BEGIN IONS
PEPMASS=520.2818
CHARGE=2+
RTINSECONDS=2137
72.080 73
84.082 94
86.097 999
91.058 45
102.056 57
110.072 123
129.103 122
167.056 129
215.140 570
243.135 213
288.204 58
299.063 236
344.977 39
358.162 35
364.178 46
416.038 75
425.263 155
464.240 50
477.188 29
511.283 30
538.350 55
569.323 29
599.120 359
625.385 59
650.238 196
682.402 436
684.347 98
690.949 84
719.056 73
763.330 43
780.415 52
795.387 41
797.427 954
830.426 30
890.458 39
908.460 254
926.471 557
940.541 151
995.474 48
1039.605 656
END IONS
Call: IEDGSIHRI
Assignment confidence: 99%
Modifications: none | Error: +3.1 ppm | Matched intensity: 62% | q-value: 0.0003 | Species: Homo sapiens | Order not shown by the fragments: none
Fragment annotation: y2 288.204; y3 425.263; y4 538.350; y5 625.385; y6 682.402; y7 797.427; y8 926.471; b2 243.135; b3 358.162; b8 908.460; b8-H2O 890.458; a2 215.140; immonium L/I 86.097; immonium E 102.056; immonium H 110.072

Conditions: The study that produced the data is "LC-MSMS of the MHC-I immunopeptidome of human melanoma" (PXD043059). The sample was sourced from Homo sapiens. Experimental condition: extract: MHC class I immunoprecipitated peptides. Digestion enzyme: none used. Acquisition was done on orbitrap.